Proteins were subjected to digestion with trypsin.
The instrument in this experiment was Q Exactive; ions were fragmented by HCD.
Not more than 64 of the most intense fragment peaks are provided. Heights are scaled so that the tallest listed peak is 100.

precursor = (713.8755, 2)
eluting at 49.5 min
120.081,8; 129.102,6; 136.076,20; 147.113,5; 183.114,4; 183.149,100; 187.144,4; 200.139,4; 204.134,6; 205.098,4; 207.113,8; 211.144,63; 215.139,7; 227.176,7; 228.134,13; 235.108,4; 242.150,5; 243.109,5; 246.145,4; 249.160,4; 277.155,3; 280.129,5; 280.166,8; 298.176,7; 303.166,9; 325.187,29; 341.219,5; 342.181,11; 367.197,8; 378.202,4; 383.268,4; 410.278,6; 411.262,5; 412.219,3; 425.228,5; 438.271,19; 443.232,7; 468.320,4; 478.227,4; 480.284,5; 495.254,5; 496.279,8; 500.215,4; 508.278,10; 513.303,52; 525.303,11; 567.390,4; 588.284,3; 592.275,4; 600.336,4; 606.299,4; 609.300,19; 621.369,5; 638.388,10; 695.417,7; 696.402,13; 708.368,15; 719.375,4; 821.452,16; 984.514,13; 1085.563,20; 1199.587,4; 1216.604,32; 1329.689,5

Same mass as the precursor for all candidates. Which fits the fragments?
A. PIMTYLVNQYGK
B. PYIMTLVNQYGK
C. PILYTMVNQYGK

Answer: A

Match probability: 0.99
Explained peaks: 129.10 y1-H2O+; 136.08 immonium Y; 147.11 y1+; 183.15 a2+; 204.13 y2+; 211.14 b2+; 243.11 internal-NQ; 249.16 internal-YL-CO; 277.16 internal-YL; 342.18 b3+; 367.20 y3+; 378.20 internal-TYL; 443.23 b4+; 478.23 y4-NH3+; 495.25 y4+; 588.28 b5-H2O+; 592.28 y5-NH3+; 606.30 b5+; 609.30 y5+; 708.37 y6+; 719.38 b6+; 821.45 y7+; 984.51 y8+; 1085.56 y9+; 1199.59 y10-NH3+; 1216.60 y10+; 1329.69 y11+